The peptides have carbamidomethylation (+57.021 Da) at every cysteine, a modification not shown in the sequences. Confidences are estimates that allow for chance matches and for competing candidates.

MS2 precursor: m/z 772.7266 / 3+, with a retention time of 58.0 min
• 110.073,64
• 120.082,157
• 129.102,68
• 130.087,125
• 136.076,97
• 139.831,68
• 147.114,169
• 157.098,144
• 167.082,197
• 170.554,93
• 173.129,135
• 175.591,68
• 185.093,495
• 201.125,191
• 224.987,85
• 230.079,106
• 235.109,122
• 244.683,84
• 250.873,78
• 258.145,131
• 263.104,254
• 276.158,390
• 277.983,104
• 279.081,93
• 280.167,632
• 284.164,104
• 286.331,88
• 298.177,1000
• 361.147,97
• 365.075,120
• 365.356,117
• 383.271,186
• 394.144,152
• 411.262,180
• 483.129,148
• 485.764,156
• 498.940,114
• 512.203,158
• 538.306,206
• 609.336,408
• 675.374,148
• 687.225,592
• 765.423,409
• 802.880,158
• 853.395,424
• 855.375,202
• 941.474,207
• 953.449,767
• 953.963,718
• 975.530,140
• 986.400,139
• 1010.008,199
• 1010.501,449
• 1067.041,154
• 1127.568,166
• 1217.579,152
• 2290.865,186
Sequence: PSLISITSFNEWHEGTQIEK 0.99
PTMs: none | Molecular formula: C104H158N26O34 | Calculated mass: 2315.1434 Da | Error: +6.3 ppm | Cleavages seen: 10 of 19 | Protein match: Glycoprotein endo-alpha-1,2-mannosidase (MANEA, Q5SRI9) | Organism: Homo sapiens | Measured neutral mass: 2315.158 Da
Fragment ions:
imm H 110.073
imm F 120.082
y1-H2O 129.102
y1-NH3 130.087
y1 147.114
a2 157.098
b2-H2O 167.082
internal-SL-CO 173.129
b2 185.093
internal-SL 201.125
internal-SF 235.109
y2-H2O 258.145
y2 276.158
b3-H2O 280.167
b3 298.177
b4 411.262
y6 675.374
y13^2+ 802.880
y14^2+ 853.395
y8 941.474
y16^2+ 953.449
y17^2+ 1010.008
y17^2+ M+1 1010.501
y9 1127.568

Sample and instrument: The sample was prepared from Homo sapiens. Protein cleavage by trypsin. MS/MS fragmentation: HCD.